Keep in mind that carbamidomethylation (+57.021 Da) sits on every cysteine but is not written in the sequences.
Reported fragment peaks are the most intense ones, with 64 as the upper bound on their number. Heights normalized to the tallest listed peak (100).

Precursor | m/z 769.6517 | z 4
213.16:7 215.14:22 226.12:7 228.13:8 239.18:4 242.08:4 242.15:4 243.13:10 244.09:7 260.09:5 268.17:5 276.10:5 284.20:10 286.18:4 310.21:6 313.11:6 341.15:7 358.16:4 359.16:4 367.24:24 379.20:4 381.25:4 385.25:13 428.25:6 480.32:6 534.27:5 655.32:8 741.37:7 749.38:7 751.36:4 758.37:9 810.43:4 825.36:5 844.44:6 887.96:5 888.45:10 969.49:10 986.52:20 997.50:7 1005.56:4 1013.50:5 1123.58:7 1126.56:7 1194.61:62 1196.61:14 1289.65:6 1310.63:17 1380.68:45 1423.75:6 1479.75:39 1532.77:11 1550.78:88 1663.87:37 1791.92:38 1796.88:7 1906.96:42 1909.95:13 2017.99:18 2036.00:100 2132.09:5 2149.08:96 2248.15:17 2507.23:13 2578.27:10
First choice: AVITLADGSVIEDQLAVADAHPAGARPFDR
Est. probability: 99%
Could also be: none
Modifications: none; Calculated mass: 3074.5785 Da; Precursor mass error: -0.3 ppm; Bonds covered: 19 of 29; Protein match: 2-methylcitrate dehydratase (prpD, A0ABY3YSM0); Neutral mass: 3074.578 Da; Residues whose order the peaks leave open: A1-I3, G8-S9, P22-R26, P27-R30
Fragment annotation: 213.16 (int(VI)); 215.14 (int(IT)); 226.12 (int(PAG)); 242.08 (int(DGS-H2O)); 242.15 (int(QL)); 243.13 (int(IE)); 244.09 (int(DQ)); 260.09 (int(DGS)); 268.17 (int(TLA-H2O)); 284.20 (b3+); 286.18 (int(TLA)); 358.16 (int(IED)); 359.16 (int(DGSV)); 367.24 (b4-H2O+); 385.25 (b4+); 480.32 (b5-H2O+); 534.27 (y4+); 655.32 (y12++); 810.43 (b9-H2O+); 887.96 (y17-NH3++); 969.49 (y9-NH3+); 986.52 (y9+); 1123.58 (y10+); 1194.61 (y11+); 1196.61 (y23++); 1380.68 (y13+); 1479.75 (y14+); 1532.77 (y15-H2O+); 1550.78 (y15+); 1663.87 (y16+); 1791.92 (y17+); 1906.96 (y18+); 2017.99 (y19-H2O+); 2036.00 (y19+); 2149.08 (y20+); 2248.15 (y21+); 2507.23 (y24+); 2578.27 (y25+)

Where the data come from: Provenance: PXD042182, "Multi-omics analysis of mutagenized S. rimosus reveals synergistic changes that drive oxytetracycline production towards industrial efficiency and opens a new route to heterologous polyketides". The biological material was derived from Streptomyces rimosus subsp. rimosus. Sample details: material: cells. Proteolysis: trypsin. The measurements were made on Q Exactive HF. These are deconvoluted peaks, so an ion of higher charge, the precursor included, can appear at its 1+ m/z.